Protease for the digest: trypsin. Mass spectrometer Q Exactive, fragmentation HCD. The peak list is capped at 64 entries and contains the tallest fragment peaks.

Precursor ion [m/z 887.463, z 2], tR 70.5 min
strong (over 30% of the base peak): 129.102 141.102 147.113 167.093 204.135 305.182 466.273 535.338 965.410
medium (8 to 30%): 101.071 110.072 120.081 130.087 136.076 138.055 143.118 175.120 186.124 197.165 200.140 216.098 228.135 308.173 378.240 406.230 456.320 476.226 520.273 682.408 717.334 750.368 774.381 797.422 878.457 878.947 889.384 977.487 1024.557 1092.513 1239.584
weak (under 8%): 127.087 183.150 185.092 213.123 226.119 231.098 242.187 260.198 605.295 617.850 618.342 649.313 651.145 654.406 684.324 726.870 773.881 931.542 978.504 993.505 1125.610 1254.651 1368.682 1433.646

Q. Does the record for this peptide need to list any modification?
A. Yes, list carbamidomethylation on H4.

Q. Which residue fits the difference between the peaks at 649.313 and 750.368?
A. The distance between the peaks is 101.055, which fits the residue mass of threonine (T), 101.048.

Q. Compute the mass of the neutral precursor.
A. 1772.911 Da, calculated as (m/z − 1.00728) × 2.

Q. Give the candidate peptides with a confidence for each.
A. KVLH(cam)FDQVTENTTGK 0.90

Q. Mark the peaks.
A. [(101.07, "imm(Q)"), (110.07, "imm(H)"), (120.08, "imm(F)"), (129.10, "y1-H2O"), (130.09, "y1-NH3"), (147.11, "y1"), (186.12, "y2-H2O"), (200.14, "internal-QV-CO"), (204.14, "y2"), (216.10, "internal-NT"), (228.14, "internal-QV"), (231.10, "internal-TE"), (305.18, "y3"), (308.17, "internal-LH(cam)"), (406.23, "y4"), (520.27, "y5"), (535.34, "b4"), (649.31, "y6"), (654.41, "a5"), (682.41, "b5"), (717.33, "y12²⁺"), (726.87, "b12-NH3²⁺"), (750.37, "y7"), (773.88, "y13²⁺"), (797.42, "b6"), (878.46, "precursor-H2O²⁺"), (878.95, "precursor-NH3²⁺"), (977.49, "y9"), (1024.56, "b8"), (1092.51, "y10"), (1125.61, "b9"), (1239.58, "y11"), (1254.65, "b10"), (1368.68, "b11"), (1433.65, "y12")]

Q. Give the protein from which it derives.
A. Serpin B3 (SERPINB3, P29508), residues 55 to 69.